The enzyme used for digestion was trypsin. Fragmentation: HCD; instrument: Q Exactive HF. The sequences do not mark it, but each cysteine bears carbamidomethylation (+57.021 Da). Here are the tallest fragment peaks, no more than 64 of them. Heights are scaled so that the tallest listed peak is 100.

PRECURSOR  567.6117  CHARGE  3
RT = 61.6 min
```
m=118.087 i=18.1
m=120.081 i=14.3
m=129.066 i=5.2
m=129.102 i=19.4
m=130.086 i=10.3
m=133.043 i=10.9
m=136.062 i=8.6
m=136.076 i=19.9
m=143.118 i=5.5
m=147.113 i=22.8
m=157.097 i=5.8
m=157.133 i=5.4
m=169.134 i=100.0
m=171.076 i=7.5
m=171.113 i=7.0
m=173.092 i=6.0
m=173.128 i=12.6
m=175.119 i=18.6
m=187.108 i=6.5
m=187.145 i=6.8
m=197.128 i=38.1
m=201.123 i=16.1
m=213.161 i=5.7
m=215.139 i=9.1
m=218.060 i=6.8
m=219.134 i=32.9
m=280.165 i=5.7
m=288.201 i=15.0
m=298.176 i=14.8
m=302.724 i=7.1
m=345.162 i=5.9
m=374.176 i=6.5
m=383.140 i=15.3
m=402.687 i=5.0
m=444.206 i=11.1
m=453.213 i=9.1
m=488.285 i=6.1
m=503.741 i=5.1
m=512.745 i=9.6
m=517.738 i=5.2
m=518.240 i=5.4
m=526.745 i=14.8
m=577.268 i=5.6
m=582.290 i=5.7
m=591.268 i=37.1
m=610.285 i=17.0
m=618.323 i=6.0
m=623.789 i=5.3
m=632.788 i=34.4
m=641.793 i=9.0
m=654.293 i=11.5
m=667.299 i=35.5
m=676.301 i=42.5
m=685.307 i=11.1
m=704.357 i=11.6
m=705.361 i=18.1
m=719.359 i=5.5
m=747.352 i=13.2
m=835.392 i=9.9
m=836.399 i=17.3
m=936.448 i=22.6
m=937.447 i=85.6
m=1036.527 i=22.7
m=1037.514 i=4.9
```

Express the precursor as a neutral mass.
1699.813 Da, which is the difference m/z − 1.00728 multiplied by 3.

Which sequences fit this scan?
RVGCHHGTFETSLTV (0.99)

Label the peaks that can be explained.
676.301 -> b12-H2O++, 591.268 -> b10++, 632.788 -> b11-H2O++, 219.134 -> y2+, 118.087 -> y1+, 610.285 -> b5+, 201.123 -> y2-H2O+, 526.745 -> b9++, 120.081 -> b2-NH3++, 747.352 -> b6+, 685.307 -> b12++, 444.206 -> b8-H2O++, 133.043 -> Imm-C(cam), 453.213 -> b8++, 641.793 -> b11++, 374.176 -> b6++, 582.290 -> a5+, 518.240 -> b9-NH3++, 517.738 -> b9-H2O++, 402.687 -> b7++

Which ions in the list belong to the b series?
b5, b6, b7, b8, b9, b10, b11 and b12.

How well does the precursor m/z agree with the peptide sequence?
Theoretical m/z 567.6106; mass error +1.9 ppm.

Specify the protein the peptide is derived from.
Conserved secreted protein (stha-3, Q9XWS6, Caenorhabditis elegans), residues 151 to 165.